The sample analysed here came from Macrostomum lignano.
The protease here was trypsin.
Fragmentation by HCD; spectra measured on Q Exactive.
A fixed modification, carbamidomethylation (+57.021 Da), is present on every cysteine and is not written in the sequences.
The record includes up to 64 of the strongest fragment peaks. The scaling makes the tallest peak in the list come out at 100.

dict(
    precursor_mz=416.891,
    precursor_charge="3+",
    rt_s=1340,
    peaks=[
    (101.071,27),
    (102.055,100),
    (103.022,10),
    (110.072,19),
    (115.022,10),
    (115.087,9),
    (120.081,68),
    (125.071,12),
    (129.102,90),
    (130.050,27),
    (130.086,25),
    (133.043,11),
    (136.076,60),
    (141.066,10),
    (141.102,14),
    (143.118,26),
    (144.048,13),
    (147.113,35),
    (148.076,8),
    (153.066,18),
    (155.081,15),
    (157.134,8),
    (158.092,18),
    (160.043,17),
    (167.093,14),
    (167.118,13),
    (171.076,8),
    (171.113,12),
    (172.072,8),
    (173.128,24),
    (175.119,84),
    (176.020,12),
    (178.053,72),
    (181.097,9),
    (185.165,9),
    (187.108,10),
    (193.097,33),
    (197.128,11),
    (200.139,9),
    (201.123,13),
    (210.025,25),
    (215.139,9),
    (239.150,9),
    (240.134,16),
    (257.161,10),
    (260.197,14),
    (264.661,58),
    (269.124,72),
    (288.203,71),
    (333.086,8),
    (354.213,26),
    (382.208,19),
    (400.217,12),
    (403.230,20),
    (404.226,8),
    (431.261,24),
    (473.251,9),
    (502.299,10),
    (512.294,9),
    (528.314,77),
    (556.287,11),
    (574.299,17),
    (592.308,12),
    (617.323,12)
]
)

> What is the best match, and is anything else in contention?
1) KQFSTEPGNLK	very high, 99%

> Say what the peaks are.
101.071: Q immonium, 102.055: E immonium, 120.081: b2-18(2+), 129.102: y1-18, 130.086: y1-17, 147.113: y1, 239.150: b2-18, 240.134: b2-17, 257.161: b2, 260.197: y2, 264.661: y5(2+), 269.124: int(PGN), 382.208: int(PGNL), 404.226: b3, 431.261: y4, 473.251: b4-18, 528.314: y5, 574.299: b5-18, 592.308: b5

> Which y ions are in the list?
y1, y2, y4 and y5.

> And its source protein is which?
Large ribosomal subunit protein eL28 (BOX15_Mlig017654g1, A0A267FQU9), residues 26 to 36.

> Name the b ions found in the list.
b2, b3 and b5.